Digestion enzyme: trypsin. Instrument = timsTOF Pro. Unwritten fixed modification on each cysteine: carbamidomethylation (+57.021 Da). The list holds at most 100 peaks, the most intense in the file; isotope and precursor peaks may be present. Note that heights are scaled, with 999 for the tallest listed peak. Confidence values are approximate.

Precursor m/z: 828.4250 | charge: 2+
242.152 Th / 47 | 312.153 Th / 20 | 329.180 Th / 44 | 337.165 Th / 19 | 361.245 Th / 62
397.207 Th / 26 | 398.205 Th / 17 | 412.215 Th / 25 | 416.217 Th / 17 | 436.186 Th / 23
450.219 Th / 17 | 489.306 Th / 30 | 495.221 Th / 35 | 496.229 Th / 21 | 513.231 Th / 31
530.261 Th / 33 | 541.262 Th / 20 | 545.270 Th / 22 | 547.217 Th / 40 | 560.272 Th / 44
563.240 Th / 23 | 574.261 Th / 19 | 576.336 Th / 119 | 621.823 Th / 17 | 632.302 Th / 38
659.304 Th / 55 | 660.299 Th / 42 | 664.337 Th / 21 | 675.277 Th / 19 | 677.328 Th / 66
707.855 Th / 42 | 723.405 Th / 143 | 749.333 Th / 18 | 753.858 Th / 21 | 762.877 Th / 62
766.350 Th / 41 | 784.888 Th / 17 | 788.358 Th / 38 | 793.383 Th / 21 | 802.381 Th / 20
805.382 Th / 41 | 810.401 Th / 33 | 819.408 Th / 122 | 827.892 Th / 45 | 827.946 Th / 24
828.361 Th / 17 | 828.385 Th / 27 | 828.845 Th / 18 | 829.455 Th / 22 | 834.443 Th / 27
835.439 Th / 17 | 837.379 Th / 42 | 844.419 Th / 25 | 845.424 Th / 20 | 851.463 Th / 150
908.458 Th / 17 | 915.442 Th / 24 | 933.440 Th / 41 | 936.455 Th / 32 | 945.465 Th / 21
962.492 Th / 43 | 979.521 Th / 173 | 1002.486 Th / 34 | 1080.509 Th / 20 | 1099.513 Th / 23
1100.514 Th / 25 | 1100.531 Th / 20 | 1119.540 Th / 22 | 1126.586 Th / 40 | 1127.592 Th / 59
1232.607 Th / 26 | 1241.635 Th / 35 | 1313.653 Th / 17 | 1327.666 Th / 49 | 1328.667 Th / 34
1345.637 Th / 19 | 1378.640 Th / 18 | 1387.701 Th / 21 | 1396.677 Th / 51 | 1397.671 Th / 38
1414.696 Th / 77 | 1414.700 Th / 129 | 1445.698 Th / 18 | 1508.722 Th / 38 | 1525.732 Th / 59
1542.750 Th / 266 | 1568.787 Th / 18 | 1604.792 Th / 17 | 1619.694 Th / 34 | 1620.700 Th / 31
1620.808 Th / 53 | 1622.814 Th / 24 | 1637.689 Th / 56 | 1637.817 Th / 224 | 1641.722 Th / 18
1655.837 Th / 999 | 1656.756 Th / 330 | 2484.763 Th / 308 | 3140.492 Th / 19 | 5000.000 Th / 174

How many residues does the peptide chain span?
It contains 14 residues.

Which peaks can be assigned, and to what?
242.152 is b2; 312.153 is b3-NH3; 329.180 is b3; 361.245 is y3; 416.217 is b4; 436.186 is int(SSNF); 489.306 is y4; 513.231 is b5-NH3; 530.261 is b5; 576.336 is y5; 659.304 is b6-H2O; 660.299 is b6-NH3; 664.337 is y11++; 677.328 is b6; 707.855 is y12++; 723.405 is y6; 762.877 is y13-H2O++; 788.358 is b7-NH3; 805.382 is b7; 819.408 is precursor-H2O++; 834.443 is y7-NH3; 835.439 is y7-NH3 13C; 851.463 is y7; 915.442 is b8-H2O; 933.440 is b8; 962.492 is y8-NH3; 979.521 is y8; 1080.509 is b9; 1126.586 is y9; 1327.666 is y11; 1328.667 is y11 13C; 1378.640 is b12-H2O; 1396.677 is b12; 1397.671 is b12 13C; 1414.696 is y12; 1525.732 is y13-NH3; 1542.750 is y13; 1655.837 is precursor

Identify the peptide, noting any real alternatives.
LQSSNFQQFSQTIK [99%]

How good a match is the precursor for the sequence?
Calculated m/z: 828.4230; error: +2.4 ppm.

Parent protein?
Uncharacterized protein (EDS130_LOCUS10989, A0A814BDL5, Adineta ricciae), residues 265 to 278 (shared; other genes: 1).

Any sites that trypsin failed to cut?
Missed sites: 0.

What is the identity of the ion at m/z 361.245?
The peak at m/z 361.245 comes from y3, that is, the last 3 residues (TIK), charge 1+.